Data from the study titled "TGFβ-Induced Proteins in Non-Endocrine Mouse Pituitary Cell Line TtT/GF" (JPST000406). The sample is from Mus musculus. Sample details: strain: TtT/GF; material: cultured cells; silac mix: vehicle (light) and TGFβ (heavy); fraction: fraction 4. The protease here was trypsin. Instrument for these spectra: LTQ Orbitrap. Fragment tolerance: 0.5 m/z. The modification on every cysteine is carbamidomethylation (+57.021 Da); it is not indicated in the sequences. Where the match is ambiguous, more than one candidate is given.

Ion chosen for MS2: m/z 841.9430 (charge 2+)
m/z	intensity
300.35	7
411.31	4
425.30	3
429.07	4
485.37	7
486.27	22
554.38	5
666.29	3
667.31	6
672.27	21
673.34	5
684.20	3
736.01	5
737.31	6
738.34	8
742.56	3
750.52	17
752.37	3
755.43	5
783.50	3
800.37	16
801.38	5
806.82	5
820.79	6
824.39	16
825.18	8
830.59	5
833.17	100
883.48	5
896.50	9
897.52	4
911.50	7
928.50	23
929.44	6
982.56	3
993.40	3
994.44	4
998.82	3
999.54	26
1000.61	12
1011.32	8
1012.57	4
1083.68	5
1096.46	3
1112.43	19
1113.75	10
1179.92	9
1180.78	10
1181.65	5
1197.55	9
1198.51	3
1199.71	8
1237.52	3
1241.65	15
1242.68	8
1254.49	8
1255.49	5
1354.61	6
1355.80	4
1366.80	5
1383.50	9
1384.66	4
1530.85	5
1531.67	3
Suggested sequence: QSILELAQQWGEFK[Label:13C(6)]
Match probability: 0.99
Next best: none close
Calculated monoisotopic mass: 1681.8771 Da
Precursor error: -3.4 ppm
Protein: Branched-chain-amino-acid aminotransferase, cytosolic (Bcat1, P24288)
Residues: 292-305
Species: Mus musculus
Neutral mass: 1681.871 Da
Stretches of unproven order: Q1-I3
Peaks accounted for: y2 at 300.35, y3 at 429.07, y4 at 486.27, y5 at 672.27, y6 at 800.37, y7 at 928.50, y8 at 999.54, y9 at 1112.43, y10 at 1241.65, y11 at 1354.61, b6 at 684.20, b7 at 755.43, b8 at 883.48, b9 at 1011.32, b10 at 1197.55, b11 at 1254.49, b12 at 1383.50, b13 at 1530.85, y3-18 at 411.31, y7-17 at 911.50, y8-17 at 982.56, b4-17 at 425.30, b5-17 at 554.38, b6-18 at 666.29, b6-17 at 667.31, b7-18 at 737.31, b7-17 at 738.34, b9-18 at 993.40, b9-17 at 994.44, b11-17 at 1237.52, precursor-18^2 at 833.17, y5 iso1 at 673.34, y6 iso1 at 801.38, y7 iso1 at 929.44, y8 iso1 at 1000.61, b10 iso1 at 1198.51, y10 iso1 at 1242.68, b11 iso1 at 1255.49, y11 iso1 at 1355.80, b12 iso1 at 1384.66, b13 iso1 at 1531.67